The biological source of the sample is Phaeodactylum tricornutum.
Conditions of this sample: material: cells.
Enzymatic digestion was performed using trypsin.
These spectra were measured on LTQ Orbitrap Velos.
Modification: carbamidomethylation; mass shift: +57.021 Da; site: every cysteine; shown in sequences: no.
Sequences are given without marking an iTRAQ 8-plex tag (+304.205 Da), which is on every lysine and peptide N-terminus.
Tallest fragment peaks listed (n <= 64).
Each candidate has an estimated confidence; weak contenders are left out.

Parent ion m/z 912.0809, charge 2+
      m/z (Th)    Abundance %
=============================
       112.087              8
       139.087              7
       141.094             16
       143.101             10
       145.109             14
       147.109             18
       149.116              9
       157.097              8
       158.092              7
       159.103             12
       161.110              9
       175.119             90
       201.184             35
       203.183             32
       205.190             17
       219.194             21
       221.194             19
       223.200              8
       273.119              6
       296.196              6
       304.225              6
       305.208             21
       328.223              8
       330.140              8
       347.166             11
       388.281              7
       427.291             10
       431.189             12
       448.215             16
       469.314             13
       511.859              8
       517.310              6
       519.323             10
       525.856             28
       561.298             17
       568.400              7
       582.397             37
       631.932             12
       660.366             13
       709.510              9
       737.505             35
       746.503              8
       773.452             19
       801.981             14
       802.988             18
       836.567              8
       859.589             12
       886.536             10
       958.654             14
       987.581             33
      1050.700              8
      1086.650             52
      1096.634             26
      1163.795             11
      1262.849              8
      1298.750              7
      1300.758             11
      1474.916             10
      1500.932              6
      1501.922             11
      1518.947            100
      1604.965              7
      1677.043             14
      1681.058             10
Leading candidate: KVTLLVITGDR (confidence 99%)
Mods: only the fixed ones
Mass error: -1.6 ppm
Bond coverage: 9 of 10
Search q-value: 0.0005
Protein's organism: Phaeodactylum tricornutum
Precursor neutral mass: 1822.147 Da
Matched peaks: 175.119 y1, 1086.650 y10, 582.397 b5++, 737.505 b1, 987.581 y9, 773.452 y7, 561.298 y5, 448.215 y4, 660.366 y6, 431.189 y4-NH3, 631.932 b6++, 1163.795 b5, 347.166 y3, 427.291 internal-VTLL, 886.536 y8, 709.510 a1, 330.140 y3-NH3, 1050.700 b4, 836.567 b2, 1262.849 b6, 328.223 internal-TLL, 112.087 R-NH3 immonium, 158.092 y1-NH3, 273.119 y2-NH3